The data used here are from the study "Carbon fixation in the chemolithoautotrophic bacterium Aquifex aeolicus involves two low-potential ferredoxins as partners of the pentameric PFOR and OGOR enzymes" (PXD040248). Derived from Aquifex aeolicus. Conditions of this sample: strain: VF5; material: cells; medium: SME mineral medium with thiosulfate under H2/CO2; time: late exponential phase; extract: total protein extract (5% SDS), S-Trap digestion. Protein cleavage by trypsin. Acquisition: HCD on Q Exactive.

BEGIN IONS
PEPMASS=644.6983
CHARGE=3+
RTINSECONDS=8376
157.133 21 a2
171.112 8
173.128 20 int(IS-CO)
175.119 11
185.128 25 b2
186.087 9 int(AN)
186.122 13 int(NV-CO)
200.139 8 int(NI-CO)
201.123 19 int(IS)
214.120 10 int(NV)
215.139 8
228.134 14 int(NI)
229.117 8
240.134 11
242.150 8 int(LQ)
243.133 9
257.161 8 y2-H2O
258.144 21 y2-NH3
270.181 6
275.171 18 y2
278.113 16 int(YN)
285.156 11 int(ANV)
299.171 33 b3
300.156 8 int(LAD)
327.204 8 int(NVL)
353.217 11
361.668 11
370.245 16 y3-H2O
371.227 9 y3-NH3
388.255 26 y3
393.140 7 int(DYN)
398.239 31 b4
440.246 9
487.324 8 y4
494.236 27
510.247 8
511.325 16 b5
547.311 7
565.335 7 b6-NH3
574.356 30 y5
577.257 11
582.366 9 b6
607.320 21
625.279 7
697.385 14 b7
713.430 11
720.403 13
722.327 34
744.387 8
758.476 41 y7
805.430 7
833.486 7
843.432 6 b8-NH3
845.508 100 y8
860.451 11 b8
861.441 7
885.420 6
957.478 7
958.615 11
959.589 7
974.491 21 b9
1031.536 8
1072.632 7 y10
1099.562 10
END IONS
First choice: IANVLADYNISIASVLQK
Est. probability: 99%
Mods: none
Monoisotopic mass: 1931.0728 Da
Cleavages seen: 14 of 17
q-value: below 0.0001
From protein: Homoserine dehydrogenase (thrA, O67677)
Organism: Aquifex aeolicus
Precursor neutral mass: 1931.073 Da